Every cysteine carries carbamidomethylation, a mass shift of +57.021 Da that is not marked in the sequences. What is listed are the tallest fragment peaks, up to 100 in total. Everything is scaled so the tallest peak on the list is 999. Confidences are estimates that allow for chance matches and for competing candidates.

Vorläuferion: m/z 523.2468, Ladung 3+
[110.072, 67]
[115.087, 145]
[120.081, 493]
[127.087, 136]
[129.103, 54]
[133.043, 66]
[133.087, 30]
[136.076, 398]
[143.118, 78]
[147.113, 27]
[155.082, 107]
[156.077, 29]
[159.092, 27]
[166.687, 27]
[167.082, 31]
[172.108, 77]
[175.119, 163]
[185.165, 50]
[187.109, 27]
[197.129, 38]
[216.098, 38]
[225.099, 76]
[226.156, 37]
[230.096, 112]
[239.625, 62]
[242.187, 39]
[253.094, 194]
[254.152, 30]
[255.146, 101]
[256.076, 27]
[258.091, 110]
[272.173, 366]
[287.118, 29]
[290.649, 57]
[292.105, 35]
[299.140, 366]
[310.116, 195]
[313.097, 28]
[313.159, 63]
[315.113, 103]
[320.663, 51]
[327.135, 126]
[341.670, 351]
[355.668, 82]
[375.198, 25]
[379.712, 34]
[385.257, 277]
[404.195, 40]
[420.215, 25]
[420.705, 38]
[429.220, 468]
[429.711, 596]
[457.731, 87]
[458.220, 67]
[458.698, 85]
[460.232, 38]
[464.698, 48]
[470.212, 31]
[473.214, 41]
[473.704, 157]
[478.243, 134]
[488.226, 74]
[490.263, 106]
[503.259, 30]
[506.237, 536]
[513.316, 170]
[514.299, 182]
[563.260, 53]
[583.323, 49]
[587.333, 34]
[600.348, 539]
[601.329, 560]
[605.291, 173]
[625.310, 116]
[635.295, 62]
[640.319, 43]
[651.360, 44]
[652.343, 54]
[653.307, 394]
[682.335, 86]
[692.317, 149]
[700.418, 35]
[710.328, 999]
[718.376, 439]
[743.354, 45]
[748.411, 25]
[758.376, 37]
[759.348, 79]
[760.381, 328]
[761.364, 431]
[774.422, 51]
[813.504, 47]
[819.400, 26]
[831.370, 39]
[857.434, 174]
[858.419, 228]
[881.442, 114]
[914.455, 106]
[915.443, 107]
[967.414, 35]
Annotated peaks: 110.072 is Imm-H, 120.081 is Imm-F, 127.087 is int(GP-CO), 133.043 is Imm-C(cam), 155.082 is int(GP), 175.119 is y1, 197.129 is int(PV), 225.099 is a2, 230.096 is int(PC-CO), 253.094 is b2, 254.152 is int(GPV), 255.146 is y2-NH3, 258.091 is int(PC), 272.173 is y2, 292.105 is b3-H2O, 310.116 is b3, 315.113 is int(GPC), 355.668 is b7^2+, 385.257 is y3, 404.195 is b8^2+, 420.215 is y11^3+, 420.705 is y7-H2O^2+, 429.711 is y7^2+, 458.220 is y8^2+, 478.243 is a5, 488.226 is b5-H2O, 506.237 is b5, 514.299 is y4, 583.323 is y5-H2O, 601.329 is y5, 625.310 is a6, 635.295 is b6-H2O, 653.307 is b6, 682.335 is a7, 692.317 is b7-H2O, 710.328 is b7, 743.354 is y6-H2O, 761.364 is y6, 858.419 is y7, 915.443 is y8, 967.414 is b9
Top hit: DHGPVFGPCSQ[Deamidated]LPR
ID confidence: likely
Runners-up: DHGPVFGPCSQLPR at M+1 - long shot
Either deamidation, or the instrument picked a heavier isotope.
From protein: Retinaldehyde-binding protein 1 (RLBP1, P12271)
Protein's organism: Homo sapiens
Measured neutral mass: 1566.719 Da

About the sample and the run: The sample derives from Homo sapiens. Sample details: clinical group: histologically normal; time: adult; material: retina; extract: SDS-PAGE gel protein fractionation; method: gel fractionation, LTQ Orbitrap Velos; fraction: 21. enzyme=trypsin. Fragmentation: HCD.